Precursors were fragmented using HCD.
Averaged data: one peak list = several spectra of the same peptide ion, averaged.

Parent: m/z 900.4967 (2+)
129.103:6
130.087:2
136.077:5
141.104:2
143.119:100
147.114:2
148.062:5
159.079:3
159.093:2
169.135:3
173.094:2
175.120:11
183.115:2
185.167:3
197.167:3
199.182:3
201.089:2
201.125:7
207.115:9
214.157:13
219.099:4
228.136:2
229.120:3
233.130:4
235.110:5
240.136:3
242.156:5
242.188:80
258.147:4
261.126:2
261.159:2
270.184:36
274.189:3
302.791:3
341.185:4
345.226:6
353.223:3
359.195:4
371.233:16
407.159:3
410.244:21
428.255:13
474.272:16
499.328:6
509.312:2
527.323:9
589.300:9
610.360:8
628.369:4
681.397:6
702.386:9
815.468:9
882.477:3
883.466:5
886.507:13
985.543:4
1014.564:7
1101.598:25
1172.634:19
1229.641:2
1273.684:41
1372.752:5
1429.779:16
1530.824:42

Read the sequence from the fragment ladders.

Taking the precursor at m/z 900.4967 with its charge of 2+, we get a neutral mass of 1798.979 Da.

Stepping through the y ions from the C-terminus, beginning from water plus a proton (19.018):
y1 175.120: +156.102 = R
y2 274.189: +99.069 = V
y3 345.226: +71.037 = A
y4 474.272: +129.046 = E
y5 589.300: +115.028 = D
y6 702.386: +113.086 = L/I
y7 815.468: +113.082 = L/I
y8 886.507: +71.039 = A
y9 1014.564: +128.057 = Q
y10 1101.598: +87.034 = S
y11 1172.634: +71.036 = A
y12 1273.684: +101.050 = T
y13 1372.752: +99.068 = V
y14 1429.779: +57.027 = G
y15 1530.824: +101.045 = T
How far from the last y ion to MH+? 269.16 = a gap, left open

b ions in order from the N-terminus, measured from a proton (1.007):
b2 270.184: +269.177 = a gap that may be L/I + R (this step gives no order)
b3 371.233: +101.049 = T
b4 428.255: +57.022 = G
b5 527.323: +99.068 = V
b6 628.369: +101.046 = T
b 985.543: +357.174 = a gap, left open

Sequence with mass gaps: [269.177 Da]TGVTASQALLDEAVR. L = Leu or Ile.

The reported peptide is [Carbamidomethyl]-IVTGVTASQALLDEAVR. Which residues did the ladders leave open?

269.177: [Carbamidomethyl]-IV, 269.174 by calculation
The whole peptide comes to 1798.979 Da, against 1798.979 measured.

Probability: 99%
Peak labels: 143.119 a1+; 242.188 a2+; 1530.824 y15+; 1273.684 y12+; 270.184 b2+; 1101.598 y10+; 410.244 b4-H2O+; 1172.634 y11+; 371.233 b3+; 1429.779 y14+; 474.272 y4+; 886.507 y8+; 428.255 b4+; 175.120 y1+; 815.468 y7+; 527.323 b5+; 702.386 y6+; 589.300 y5+; 610.360 b6-H2O+; 201.125 internal VT; 1014.564 y9+; 681.397 b7-H2O+; 345.226 y3+; 499.328 a5+; 1372.752 y13+; 258.147 internal VTG; 359.195 internal TGVT; 985.543 b10+; 628.369 b6+; 229.120 internal LD; 240.136 internal VTG-H2O; 159.079 internal TG; 274.189 y2+; 353.223 b3-H2O+; 201.089 internal EA; 509.312 b5-H2O+; 173.094 internal TA; 183.115 internal VT-H2O